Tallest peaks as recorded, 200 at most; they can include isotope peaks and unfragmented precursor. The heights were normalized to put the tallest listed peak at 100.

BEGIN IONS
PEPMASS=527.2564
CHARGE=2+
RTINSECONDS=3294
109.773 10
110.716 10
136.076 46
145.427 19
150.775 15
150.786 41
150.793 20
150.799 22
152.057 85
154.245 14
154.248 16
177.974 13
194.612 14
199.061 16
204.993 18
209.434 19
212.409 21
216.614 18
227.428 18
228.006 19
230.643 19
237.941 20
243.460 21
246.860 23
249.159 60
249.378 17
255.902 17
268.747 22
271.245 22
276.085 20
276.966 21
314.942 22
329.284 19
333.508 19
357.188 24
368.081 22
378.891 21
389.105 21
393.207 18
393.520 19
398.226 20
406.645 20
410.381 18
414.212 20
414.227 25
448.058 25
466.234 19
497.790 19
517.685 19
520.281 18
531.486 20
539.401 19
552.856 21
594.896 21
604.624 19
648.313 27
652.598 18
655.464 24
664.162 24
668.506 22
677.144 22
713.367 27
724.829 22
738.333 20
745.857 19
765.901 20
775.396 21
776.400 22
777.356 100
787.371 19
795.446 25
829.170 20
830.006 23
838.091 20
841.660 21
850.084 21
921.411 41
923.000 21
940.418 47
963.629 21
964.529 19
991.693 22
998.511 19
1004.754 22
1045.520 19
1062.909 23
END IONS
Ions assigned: y6 (777.356); a2 (249.159); y7 (940.418); Y immonium (136.076); y5 (648.313)
ID: IYEDNMLR
Match confidence: very likely
Formula: C45H72N12O15S | Theoretical neutral mass: 1052.4961 Da | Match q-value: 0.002 | Residues the ladder does not order: D4-R8

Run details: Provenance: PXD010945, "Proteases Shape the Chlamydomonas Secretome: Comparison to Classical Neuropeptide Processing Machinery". Organism of origin: Chlamydomonas reinhardtii. Sample details: material: soluble secretome of mating gametes; extract: SDS-PAGE gel slice, tryptic digest. For digestion, trypsin was used. Spectrometer: Orbitrap Fusion.